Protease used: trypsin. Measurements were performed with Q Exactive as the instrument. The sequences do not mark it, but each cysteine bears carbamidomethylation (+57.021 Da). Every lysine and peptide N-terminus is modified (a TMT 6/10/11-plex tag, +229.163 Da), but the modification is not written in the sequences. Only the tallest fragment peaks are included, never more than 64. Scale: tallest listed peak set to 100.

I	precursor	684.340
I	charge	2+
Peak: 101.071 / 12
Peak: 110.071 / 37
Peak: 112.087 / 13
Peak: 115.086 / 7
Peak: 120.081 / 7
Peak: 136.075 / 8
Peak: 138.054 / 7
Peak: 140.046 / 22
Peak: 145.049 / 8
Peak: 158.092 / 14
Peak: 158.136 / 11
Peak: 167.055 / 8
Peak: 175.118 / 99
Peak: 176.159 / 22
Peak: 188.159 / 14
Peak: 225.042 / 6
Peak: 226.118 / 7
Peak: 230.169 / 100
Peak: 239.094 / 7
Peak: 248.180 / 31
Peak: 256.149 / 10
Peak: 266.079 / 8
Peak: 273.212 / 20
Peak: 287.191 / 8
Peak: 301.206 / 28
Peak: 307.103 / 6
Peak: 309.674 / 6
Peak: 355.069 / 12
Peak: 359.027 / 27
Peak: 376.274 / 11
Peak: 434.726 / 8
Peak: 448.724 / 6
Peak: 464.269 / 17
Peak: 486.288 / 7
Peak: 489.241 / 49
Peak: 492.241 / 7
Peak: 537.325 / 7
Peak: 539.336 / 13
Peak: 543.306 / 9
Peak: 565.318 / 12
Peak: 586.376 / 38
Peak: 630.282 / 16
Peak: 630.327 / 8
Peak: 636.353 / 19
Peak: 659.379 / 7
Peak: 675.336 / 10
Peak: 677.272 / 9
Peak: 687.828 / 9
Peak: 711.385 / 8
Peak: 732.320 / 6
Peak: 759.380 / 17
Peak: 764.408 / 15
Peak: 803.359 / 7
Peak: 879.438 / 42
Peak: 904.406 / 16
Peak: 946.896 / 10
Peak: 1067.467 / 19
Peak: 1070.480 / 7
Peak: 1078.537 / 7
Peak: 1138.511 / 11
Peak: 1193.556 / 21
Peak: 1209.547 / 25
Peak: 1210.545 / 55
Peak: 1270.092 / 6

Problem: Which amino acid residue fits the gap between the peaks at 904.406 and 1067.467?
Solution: A residue mass of 163.063, that of tyrosine (Y), matches the observed gap of 163.061.

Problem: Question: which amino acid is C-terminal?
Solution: R = arginine.

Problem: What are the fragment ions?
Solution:
175.118 y1
489.241 y4
732.320 y6
803.359 y7
904.406 y8
1067.467 y9
301.206 b1
464.269 b2
565.318 b3
636.353 b4
764.408 b5
879.438 b6
1078.537 b8
1193.556 b9
158.092 y1-NH3
273.212 a1
537.325 a3
675.336 p-H2O++
101.071 immonium Q
112.087 immonium R-NH3
136.075 immonium Y
230.169 whole tag

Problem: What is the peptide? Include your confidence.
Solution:
1. AYTAQDQADR (prob. 99%)

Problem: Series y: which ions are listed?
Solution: y1, y4, y6, y7, y8 and y9.

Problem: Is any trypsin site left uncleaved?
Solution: Missed cleavages: none.